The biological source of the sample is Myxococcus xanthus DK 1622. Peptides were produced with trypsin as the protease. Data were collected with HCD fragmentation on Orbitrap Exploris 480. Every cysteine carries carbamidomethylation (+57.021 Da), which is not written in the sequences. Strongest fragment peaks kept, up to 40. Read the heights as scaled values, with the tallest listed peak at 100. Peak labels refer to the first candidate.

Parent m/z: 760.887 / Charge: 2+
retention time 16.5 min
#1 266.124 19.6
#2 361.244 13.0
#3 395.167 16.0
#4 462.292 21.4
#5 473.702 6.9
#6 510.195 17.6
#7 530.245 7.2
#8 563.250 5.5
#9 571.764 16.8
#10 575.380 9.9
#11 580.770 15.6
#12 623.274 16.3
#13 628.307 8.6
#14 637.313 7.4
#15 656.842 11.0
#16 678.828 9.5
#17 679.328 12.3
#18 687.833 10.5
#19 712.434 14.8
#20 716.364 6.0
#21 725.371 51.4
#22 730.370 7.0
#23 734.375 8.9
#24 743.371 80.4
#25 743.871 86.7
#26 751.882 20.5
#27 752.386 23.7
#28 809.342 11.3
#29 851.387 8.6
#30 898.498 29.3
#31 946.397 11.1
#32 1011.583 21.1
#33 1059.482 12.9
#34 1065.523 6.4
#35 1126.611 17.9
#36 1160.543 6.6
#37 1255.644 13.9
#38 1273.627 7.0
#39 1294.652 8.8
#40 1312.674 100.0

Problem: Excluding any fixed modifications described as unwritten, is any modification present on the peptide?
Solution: No, none.

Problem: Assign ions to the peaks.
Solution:
361.244	y3+ +LTK
462.292	y4+ +T
575.380	y5+ +L
712.434	y6+ +H
898.498	y8+ +GE
1011.583	y9+ +L
1126.611	y10+ +D
1255.644	y11+ +E
1312.674	y12+ +G
656.842	y12++
725.371	y13++ +H
266.124	b3+ +AHG
395.167	b4+ +E
510.195	b5+ +D
623.274	b6+ +L
809.342	b8+ +GE
946.397	b9+ +H
473.702	b9++
1059.482	b10+ +L
530.245	b10++
1160.543	b11+ +T
580.770	b11++
1273.627	b12+ +L
637.313	b12++
687.833	b13++ +T
1294.652	y12-H2O+
716.364	y13-H2O++
571.764	b11-H2O++
628.307	b12-H2O++
678.828	b13-H2O++
751.882	p-H2O++
679.328	b13-H2O++ 13C
752.386	p-H2O++ 13C

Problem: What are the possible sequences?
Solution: AHGEDLGEHLTLTK [very high]

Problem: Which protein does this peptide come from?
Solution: Adventurous-gliding motility protein Z (aglZ, Q1D823), residues 946 to 959.

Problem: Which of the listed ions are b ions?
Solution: b3, b4, b5, b6, b8, b9, b10, b11, b12 and b13.

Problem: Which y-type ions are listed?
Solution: y3, y4, y5, y6, y8, y9, y10, y11, y12 and y13.

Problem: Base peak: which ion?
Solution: Peak m/z 1312.674 -> y12+: the last 12 residues (GEDLGEHLTLTK), charge 1+.